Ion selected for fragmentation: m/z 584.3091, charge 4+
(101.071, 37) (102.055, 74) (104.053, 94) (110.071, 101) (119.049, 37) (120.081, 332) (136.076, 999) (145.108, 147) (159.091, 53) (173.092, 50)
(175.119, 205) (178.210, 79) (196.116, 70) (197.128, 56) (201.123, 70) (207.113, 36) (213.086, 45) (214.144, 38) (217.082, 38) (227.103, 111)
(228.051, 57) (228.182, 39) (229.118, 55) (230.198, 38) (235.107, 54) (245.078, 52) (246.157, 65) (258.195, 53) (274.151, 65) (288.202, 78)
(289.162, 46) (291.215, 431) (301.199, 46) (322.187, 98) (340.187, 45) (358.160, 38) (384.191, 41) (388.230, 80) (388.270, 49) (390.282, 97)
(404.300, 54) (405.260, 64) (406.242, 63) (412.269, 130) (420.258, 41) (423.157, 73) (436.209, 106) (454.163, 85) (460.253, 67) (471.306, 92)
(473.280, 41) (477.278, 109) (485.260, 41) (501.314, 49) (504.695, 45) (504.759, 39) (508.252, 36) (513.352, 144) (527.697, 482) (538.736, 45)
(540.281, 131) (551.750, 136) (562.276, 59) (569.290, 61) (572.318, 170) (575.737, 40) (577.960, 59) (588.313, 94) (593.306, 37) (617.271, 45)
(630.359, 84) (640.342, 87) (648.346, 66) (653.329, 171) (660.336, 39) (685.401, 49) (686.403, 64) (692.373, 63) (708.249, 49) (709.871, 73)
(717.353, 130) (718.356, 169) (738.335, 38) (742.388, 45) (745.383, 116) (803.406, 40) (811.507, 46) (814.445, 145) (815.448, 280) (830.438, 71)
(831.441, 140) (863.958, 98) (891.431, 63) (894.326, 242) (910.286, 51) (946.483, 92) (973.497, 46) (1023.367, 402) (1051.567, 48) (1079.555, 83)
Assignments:
Y immonium: 136.076
y1: 291.215
F immonium: 120.081
b9²⁺: 653.329
whole tag: 145.108
b7²⁺: 540.281
y11²⁺: 745.383
y3: 477.278
H immonium: 110.071
y4: 640.342
b7: 1079.555
y2-H2O: 388.230
E immonium: 102.055
b10²⁺: 709.871
y3-NH3: 460.253
y2: 406.242
a7: 1051.567
internal PEL: 340.187
b2-H2O: 420.258
y5: 803.406
b6²⁺: 504.759
Proposed sequence: (itraq4)-RHPYFYAPELLYYAN(deam)K(itraq4)
Match confidence: strong, 95%
Modifications: an iTRAQ 4-plex tag on the N-terminus, deamidation on N15 and an iTRAQ 4-plex tag on K16
Chemical formula: C108[13C]6H160N24[15N]2O27
Explained intensity: 33%
Cleavages seen: 10 of 15
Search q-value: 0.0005
Neutral mass: 2333.207 Da

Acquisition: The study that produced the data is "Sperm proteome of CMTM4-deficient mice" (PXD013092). Species sampled: Mus musculus. The sample: material: sperm; itraq mix: Cmtm4 knockout and wild type. The protein sample was treated with trypsin for digestion. MS/MS acquired on Q Exactive.